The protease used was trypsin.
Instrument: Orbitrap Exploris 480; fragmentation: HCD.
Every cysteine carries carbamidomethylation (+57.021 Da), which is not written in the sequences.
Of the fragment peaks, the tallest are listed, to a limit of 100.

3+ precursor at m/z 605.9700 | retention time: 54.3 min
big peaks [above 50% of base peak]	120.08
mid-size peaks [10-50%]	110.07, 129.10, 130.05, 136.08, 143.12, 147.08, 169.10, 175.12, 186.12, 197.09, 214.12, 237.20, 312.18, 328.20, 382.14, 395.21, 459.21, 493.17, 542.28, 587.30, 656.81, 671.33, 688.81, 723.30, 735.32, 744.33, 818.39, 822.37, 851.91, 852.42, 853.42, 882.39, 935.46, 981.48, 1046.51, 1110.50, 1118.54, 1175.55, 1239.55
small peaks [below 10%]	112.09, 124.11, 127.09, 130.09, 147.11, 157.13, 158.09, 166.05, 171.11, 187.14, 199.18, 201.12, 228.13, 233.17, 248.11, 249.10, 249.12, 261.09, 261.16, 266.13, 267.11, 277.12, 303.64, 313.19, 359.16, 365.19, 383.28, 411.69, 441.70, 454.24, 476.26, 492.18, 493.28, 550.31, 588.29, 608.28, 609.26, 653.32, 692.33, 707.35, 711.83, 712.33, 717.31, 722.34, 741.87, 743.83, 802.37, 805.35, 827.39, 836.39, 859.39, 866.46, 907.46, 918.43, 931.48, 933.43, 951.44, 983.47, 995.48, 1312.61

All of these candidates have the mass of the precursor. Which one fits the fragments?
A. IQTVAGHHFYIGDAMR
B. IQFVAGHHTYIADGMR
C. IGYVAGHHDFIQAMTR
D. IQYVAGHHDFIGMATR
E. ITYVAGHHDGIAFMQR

Answer: C, IGYVAGHHDFIQAMTR. Matches among the b and y ions: 2 for A, 2 for B, 9 for C, 4 for D and 2 for E.

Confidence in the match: 99%
Explained peaks:
| m/z | ion |
|---|---|
| 120.08 | imm F |
| 110.07 | imm H |
| 175.12 | y1 |
| 136.08 | imm Y |
| 852.42 | y15++ isotope |
| 656.81 | y11++ |
| 851.91 | y15++ |
| 143.12 | a2 |
| 1118.54 | y9 |
| 981.48 | y8 |
| 171.11 | b2 |
| 692.33 | y12++ |
| 158.09 | y1-NH3 |
| 588.29 | y5-H2O |
| 266.13 | int. AGH |
| 741.87 | y13++ |
| 365.19 | int. VAGH |
| 112.09 | imm R-NH3 |
| 866.46 | y7 |
| 228.13 | int. VAG |
Likely co-fragmented peptide: VNVQHEDIFEFM[Oxidation]HR, charge 3, m/z 606.29; its peaks: b2 214.12, y2 312.18, b3 313.19, y3 459.21, b6 707.35, y5 735.32, b7 822.37, y6 882.39, b8 935.46, y7 995.48, y8 1110.50, y9 1239.55